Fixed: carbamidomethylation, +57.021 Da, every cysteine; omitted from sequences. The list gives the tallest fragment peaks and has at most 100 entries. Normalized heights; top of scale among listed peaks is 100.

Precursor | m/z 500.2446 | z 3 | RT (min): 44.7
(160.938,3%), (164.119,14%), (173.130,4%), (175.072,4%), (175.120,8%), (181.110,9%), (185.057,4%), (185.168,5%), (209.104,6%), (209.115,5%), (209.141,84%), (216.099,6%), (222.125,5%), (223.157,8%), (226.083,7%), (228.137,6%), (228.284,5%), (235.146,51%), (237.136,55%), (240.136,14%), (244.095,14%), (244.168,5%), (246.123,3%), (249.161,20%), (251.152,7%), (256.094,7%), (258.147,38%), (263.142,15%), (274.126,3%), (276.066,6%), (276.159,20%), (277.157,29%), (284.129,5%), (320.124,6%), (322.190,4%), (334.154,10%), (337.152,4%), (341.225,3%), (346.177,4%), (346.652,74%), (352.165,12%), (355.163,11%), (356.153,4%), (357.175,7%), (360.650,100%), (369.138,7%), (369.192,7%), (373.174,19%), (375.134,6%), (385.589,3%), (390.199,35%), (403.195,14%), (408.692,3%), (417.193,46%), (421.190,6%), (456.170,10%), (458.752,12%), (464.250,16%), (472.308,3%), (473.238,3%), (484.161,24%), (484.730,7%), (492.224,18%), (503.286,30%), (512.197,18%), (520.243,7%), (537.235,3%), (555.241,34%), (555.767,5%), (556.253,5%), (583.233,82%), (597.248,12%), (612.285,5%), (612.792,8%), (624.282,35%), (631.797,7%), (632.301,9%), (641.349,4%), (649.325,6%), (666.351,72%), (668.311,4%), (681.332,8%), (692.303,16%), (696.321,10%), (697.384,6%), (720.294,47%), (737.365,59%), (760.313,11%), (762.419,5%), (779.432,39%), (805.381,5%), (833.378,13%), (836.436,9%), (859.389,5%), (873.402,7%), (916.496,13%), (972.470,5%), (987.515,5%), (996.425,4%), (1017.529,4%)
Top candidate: HVDCAHIYLNEK [99%]
Modified residues: only the fixed ones
Molecular formula: C65H99N19O20S
Precursor error: +5.7 ppm
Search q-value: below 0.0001
Measured neutral mass: 1497.712 Da
Ions assigned:
181.110  internal AH-CO
209.104  internal AH
209.141  a2
216.099  internal NE-CO
223.157  internal HI-CO
226.083  internal NE-H2O
228.137  internal LN
237.136  b2
244.095  internal NE
249.161  internal IY-CO
251.152  internal HI
258.147  y2-H2O
276.066  internal DC
276.159  y2
277.157  internal IY
322.190  internal AHI
334.154  b3-H2O
352.165  b3
360.650  b6++
369.138  internal CAH
373.174  y3-NH3
375.134  internal VDC
390.199  y3
417.193  b7++
458.752  y7++
484.161  internal DCAH
503.286  y4
512.197  b4
520.243  internal YLNE
555.241  a5
583.233  b5
612.285  b10++
631.797  y10++
632.301  y10++ isotope
649.325  y5-NH3
666.351  y5
681.332  y11++
692.303  a6
720.294  b6
779.432  y6
805.381  a7
833.378  b7
916.496  y7

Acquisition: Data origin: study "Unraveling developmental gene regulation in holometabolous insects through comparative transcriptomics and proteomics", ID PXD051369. The sample material stems from Bombyx mori. Sample conditions: material: whole animal; time: egg, freshly laid (white); stage: egg. The protease used was trypsin. Instrument: Orbitrap Exploris 480 (fragmentation by HCD).